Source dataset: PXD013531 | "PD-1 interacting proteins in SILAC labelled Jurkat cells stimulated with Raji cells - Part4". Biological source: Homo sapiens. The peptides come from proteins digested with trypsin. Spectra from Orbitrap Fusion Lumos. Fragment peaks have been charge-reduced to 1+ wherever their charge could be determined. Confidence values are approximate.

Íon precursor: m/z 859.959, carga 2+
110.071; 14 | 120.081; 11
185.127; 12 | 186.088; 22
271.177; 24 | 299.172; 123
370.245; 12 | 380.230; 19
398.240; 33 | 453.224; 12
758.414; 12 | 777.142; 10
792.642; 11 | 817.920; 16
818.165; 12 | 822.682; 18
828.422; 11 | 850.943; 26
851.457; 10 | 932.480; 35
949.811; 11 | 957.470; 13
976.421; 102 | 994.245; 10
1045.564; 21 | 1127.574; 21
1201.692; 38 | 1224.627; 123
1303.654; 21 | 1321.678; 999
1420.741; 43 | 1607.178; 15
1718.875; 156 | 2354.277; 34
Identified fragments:
mz,ion
185.127,y1
957.470,y7
1127.574,y9
1224.627,y10
1321.678,y11
1420.741,y12
186.088,b2
299.172,b3
398.240,b4
758.414,y13-H2O²⁺
380.230,b4-H2O
271.177,a3
370.245,a4
ID: QGIVPPGLTENELWR[Label:13C(6)15N(4)]
ID confidence: 0.98
PTMs: a heavy SILAC label on R15
Calculated mass: 1717.9027 Da
Cleavages seen: 7 of 14
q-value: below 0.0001
Neutral mass: 1717.903 Da
Residues whose order the peaks leave open: Q1-G2, G7-L8, T9-W14